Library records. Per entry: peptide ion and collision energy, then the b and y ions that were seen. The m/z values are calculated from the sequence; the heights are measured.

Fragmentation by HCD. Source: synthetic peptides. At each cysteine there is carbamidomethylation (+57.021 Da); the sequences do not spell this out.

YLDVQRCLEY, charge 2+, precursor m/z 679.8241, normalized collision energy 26
182.081	206	y1
277.155	375	b2
311.124	97	y2
388.208	8	b6++
392.182	397	b3
424.208	16	y3
468.224	136	b7++
484.237	9	y7++
491.250	73	b4
524.766	153	b8++
541.750	4	y8++
584.238	32	y4
589.287	446	b9++
598.292	29	y9++
619.309	39	b5
740.340	198	y5
775.410	91	b6
868.398	339	y6
935.440	123	b7
967.467	219	y7
1048.524	444	b8
1082.494	999	y8
1177.567	266	b9
1195.578	92	y9

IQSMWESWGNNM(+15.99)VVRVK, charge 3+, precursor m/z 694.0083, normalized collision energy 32
147.113	147	y1
242.150	999	b2
246.181	148	y2
329.182	351	b3
402.282	544	y3
501.351	310	y4
516.785	143	y9++
600.419	234	y5
609.824	228	y10++
653.340	400	y11++
717.862	418	y12++
747.455	87	y6
810.901	476	y13++
861.497	69	y7
876.421	251	y14++
919.937	959	y15++
983.967	162	y16++
1032.562	555	y9
1218.641	265	y10
1305.673	300	y11

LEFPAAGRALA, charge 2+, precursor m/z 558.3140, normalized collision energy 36
203.139	5	y2
243.134	548	b2
363.716	408	y8++
390.202	13	b3
430.277	10	y4
437.251	31	y9++
487.299	104	y5
558.336	322	y6
629.373	486	y7
726.426	999	y8
842.452	3	b8
873.494	230	y9
913.489	3	b9
1002.537	38	y10

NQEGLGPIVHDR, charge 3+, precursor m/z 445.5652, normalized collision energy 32
175.119	429	y1
214.106	131	y3++
243.109	229	b2
263.640	110	y4++
290.146	180	y2
320.182	42	y5++
368.709	515	y6++
372.151	49	b3
397.219	987	y7++
427.205	821	y3
453.761	82	y8++
482.272	174	y9++
526.273	999	y4
546.793	16	y10++
599.278	28	b6
639.357	314	y5
736.410	290	y6
793.432	439	y7
906.516	21	y8
963.537	19	y9